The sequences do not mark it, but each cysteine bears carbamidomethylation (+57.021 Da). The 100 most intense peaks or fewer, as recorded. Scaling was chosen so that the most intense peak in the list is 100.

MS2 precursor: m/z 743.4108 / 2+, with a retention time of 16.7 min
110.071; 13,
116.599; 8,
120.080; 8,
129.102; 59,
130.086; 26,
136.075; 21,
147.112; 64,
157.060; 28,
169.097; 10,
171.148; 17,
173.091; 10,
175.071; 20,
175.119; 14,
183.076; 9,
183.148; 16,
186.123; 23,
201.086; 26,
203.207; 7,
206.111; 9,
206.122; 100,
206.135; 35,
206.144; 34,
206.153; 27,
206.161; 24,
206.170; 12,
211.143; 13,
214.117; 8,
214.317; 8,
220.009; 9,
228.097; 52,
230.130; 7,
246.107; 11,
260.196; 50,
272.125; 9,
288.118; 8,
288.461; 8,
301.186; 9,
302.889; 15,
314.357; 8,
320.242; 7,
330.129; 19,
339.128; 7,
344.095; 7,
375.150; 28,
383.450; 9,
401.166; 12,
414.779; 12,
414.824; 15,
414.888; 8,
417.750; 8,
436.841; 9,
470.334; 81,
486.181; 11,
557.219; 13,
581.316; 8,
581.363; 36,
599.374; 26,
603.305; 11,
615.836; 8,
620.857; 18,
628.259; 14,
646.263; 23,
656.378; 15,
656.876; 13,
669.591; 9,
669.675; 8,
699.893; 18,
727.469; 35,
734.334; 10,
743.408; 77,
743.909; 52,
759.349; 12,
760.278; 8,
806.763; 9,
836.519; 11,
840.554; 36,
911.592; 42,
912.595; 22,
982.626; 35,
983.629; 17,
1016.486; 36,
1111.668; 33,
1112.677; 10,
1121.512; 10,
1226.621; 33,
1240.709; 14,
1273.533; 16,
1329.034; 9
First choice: SSAEEAALKEPIIK
Confidence: confident
PTMs: none; Molecular formula: C65H112N16O23; Mass error: -1.1 ppm; Cleavages seen: 12 of 13; Protein's organism: Mus musculus; Observed mass: 1484.807 Da
Interpreted peaks:
147.112 y1+
260.196 y2+
470.334 y4+
599.374 y5+
727.469 y6+
840.554 y7+
911.592 y8+
982.626 y9+
1111.668 y10+
1240.709 y11+
620.857 y11++
656.378 y12++
699.893 y13++
175.071 b2+
246.107 b3+
375.150 b4+
646.263 b7+
759.349 b8+
1016.486 b10+
1226.621 b12+
129.102 y1-H2O+
130.086 y1-NH3+
581.363 y5-H2O+
157.060 b2-H2O+
228.097 b3-H2O+
486.181 b5-H2O+
557.219 b6-H2O+
628.259 b7-H2O+
743.408 p++
173.091 int AE-CO
183.076 int AE-H2O
183.148 int PI-CO
201.086 int AE
211.143 int PI
272.125 int EAA
288.118 int SAE
330.129 int AEE
401.166 int AEEA
656.876 y12++ iso1
743.909 p++ iso1
912.595 y8+ iso1
983.629 y9+ iso1
1112.677 y10+ iso1

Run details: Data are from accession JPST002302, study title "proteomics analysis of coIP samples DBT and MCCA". Sampled organism(s): Mus musculus. Conditions of this sample: treatment: anti-MCCA antibody pull-down. Proteins were proteolysed with trypsin. Fragment spectra were generated by HCD and measured on Q Exactive.